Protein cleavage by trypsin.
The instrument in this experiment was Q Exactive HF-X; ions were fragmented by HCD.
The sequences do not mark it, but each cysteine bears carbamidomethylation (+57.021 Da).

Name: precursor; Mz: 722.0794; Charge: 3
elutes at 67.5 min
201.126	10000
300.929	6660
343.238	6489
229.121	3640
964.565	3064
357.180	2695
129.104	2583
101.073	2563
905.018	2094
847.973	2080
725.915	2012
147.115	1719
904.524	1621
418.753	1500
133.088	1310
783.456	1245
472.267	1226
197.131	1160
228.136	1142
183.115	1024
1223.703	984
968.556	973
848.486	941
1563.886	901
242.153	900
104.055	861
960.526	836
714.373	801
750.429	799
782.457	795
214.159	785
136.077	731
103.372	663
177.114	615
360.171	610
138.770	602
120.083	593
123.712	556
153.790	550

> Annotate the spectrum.
147.115: y1 +K
343.238: y3 +PV
964.565: y8
1223.703: y10 +MK
725.915: y12++ +NL
1563.886: y13 +I
782.457: y13++
847.973: y14++ +M
904.524: y15++ +L
968.556: y16++ +Q
229.121: b2 +DL
357.180: b3 +Q
129.104: y1-H2O
201.126: a2
197.131: PV internal
214.159: LQ-CO internal
228.136: IN internal
242.153: LQ internal
472.267: LMIN internal
101.073: imm. Q
104.055: imm. M
120.083: imm. F
136.077: imm. Y
905.018: y15++ isotope

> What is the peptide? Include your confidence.
DLQLMINLMKPTYFIPVK
P(correct): 0.99

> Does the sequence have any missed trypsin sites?
Missed cleavages: none.

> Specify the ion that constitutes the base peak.
The identity of the m/z 201.126 peak is a2: the first 2 residues (DL), charge 1+, minus CO.